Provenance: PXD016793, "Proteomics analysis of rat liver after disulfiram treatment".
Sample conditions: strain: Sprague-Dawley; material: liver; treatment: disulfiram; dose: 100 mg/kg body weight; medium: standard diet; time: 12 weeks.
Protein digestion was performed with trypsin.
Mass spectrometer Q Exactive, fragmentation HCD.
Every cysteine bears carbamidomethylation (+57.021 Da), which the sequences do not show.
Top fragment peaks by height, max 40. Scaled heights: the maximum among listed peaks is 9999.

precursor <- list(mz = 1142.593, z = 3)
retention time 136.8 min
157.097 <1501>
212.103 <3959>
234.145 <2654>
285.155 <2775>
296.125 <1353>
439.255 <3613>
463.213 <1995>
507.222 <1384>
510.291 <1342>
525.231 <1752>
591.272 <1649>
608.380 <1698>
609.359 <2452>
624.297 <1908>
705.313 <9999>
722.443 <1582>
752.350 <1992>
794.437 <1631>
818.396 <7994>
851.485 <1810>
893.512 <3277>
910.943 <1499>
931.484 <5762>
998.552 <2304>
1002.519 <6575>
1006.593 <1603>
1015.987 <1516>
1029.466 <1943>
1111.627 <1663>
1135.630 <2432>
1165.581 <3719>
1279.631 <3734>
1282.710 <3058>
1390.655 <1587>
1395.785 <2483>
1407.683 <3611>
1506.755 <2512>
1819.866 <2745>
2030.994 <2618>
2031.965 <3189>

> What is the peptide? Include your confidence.
GVQPLLDAVLEFLPNPSEVQNYALLNQNDSK
Conf.: secure, 99%
Lower-ranked matches: none close

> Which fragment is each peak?
234.145 y_2+, 463.213 y_4+, 591.272 y_5+, 705.313 y_6+, 818.396 y_7+, 931.484 y_8+, 1002.519 y_9+, 1165.581 y_10+, 1279.631 y_11+, 1407.683 y_12+, 1506.755 y_13+, 1819.866 y_16+, 2030.994 y_18+, 1015.987 y_18++, 157.097 b_2+, 285.155 b_3+, 608.380 b_6+, 794.437 b_8+, 893.512 b_9+, 1006.593 b_10+, 1135.630 b_11+, 1282.710 b_12+, 1395.785 b_13+, 1390.655 y_12-NH3+, 212.103 internal PN, 439.255 internal PLLD, 510.291 internal PLLDA, 525.231 internal PNPSE, 609.359 internal PLLDAV, 624.297 internal PNPSEV

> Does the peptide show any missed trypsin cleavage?
There are none.

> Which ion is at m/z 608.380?
m/z 608.380 is assigned as b_6+, that is, the first 6 residues (GVQPLL), charge 1+.

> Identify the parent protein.
Elongation factor G, mitochondrial (Gfm1, Q07803), residues 306 to 336.